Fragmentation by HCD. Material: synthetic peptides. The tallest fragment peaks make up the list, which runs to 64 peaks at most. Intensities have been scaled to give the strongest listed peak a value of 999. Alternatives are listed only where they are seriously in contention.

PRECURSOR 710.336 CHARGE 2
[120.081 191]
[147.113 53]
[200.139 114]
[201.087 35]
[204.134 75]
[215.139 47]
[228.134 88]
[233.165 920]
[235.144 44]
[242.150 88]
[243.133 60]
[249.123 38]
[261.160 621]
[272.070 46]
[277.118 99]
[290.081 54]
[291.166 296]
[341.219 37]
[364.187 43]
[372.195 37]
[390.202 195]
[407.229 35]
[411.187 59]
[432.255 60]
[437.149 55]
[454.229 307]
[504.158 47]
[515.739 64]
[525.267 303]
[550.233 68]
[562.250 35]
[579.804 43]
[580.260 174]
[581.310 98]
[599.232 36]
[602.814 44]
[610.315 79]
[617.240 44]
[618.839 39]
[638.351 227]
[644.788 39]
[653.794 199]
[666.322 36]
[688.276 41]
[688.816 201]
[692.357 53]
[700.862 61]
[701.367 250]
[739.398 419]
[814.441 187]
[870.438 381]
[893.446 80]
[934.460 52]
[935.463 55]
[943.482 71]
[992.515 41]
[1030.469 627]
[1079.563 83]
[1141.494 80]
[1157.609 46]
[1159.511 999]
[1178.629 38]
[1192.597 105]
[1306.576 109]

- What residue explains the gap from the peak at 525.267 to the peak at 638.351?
  With a residue mass of 113.084, leucine or isoleucine (L/I) matches the gap of 113.084.

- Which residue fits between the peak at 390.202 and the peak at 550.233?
  Subtraction gives 160.031, which matches the residue mass of cysteine (C) with carbamidomethylation (160.031).

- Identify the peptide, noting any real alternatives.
  LFEC(+57.02)MTLAYSGK
ID confidence: very strong

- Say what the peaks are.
  Imm-F	120.081
y1	147.113
y2	204.134
internal-TL	215.139
a2	233.165
internal-FE-CO	249.123
b2	261.160
internal-EC(+57.02)-H2O	272.070
internal-FE	277.118
internal-EC(+57.02)	290.081
y3	291.166
b3-H2O	372.195
b3	390.202
internal-FEC(+57.02)	437.149
y4	454.229
y9++	515.739
y5	525.267
b4	550.233
y10++	580.260
y6	638.351
y11-H2O++	644.788
y11++	653.794
y7	739.398
y8	870.438
y9	1030.469
y10-H2O	1141.494
y10	1159.511
y11	1306.576

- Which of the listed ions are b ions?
  b2, b3 and b4.

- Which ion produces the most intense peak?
  It is y10 at m/z 1159.511: the last 10 residues (ECMTLAYSGK), charge 1+.

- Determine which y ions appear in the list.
  y1, y2, y3, y4, y5, y6, y7, y8, y9, y10 and y11.

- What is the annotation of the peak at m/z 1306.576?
  The ion y11 gives the peak at m/z 1306.576; it corresponds to the last 11 residues (FECMTLAYSGK), charge 1+.